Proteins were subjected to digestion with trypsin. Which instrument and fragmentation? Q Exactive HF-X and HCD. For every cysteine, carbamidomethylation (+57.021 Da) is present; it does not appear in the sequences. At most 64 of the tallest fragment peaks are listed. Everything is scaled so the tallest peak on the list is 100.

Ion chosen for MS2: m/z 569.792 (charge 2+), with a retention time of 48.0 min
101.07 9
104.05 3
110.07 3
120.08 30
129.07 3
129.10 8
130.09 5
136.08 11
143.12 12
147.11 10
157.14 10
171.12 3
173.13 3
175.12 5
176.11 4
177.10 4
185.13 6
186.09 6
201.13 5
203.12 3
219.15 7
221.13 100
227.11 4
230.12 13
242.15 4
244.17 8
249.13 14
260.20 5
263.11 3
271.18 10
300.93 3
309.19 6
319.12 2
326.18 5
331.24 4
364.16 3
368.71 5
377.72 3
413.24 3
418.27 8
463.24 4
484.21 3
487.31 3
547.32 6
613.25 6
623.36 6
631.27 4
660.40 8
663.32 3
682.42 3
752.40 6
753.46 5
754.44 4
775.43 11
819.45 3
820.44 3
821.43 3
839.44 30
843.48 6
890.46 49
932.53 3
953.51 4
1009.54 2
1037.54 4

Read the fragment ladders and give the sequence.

The neutral mass of the precursor (m/z 569.792, 2+) is 1137.569 Da.

y ladder (C-terminus first), start = water + proton (19.018):
y1 147.11: +128.09 = K
y2 260.20: +113.09 = L/I
y3 331.24: +71.04 = A
y4 418.27: +87.03 = S
y5 547.32: +129.05 = E
y6 660.40: +113.08 = L/I
y7 775.43: +115.03 = D
y8 890.46: +115.03 = D
y9 1037.54: +147.08 = F
Intact peptide (MH+) less the final y ion: 101.04 = T

From the N-terminus, the b series, with one proton (1.007) as its origin:
b2 249.13: +248.12 = a gap that may be F + T (this step gives no order)
b3 364.16: +115.03 = D

Answer: the peptide is TFDDLESAIK, with calculated mass 1137.555 Da. These steps cannot tell L from I.

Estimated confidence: confident
Labelled peaks:
| m/z | ion |
|---|---|
| 120.08 | imm. F |
| 129.10 | y1-H2O |
| 130.09 | y1-NH3 |
| 147.11 | y1 |
| 157.14 | int(AI-CO) |
| 185.13 | int(AI) |
| 221.13 | a2 |
| 249.13 | b2 |
| 260.20 | y2 |
| 263.11 | int(FD) |
| 331.24 | y3 |
| 364.16 | b3 |
| 418.27 | y4 |
| 547.32 | y5 |
| 660.40 | y6 |
| 775.43 | y7 |
| 890.46 | y8 |
| 1037.54 | y9 |
Probably co-isolated: GAGISETFTVR [z=2] - b2 129.07, y1 175.12, b3 186.09, y5 623.36, y6 752.40, y7 839.44, y9 1009.54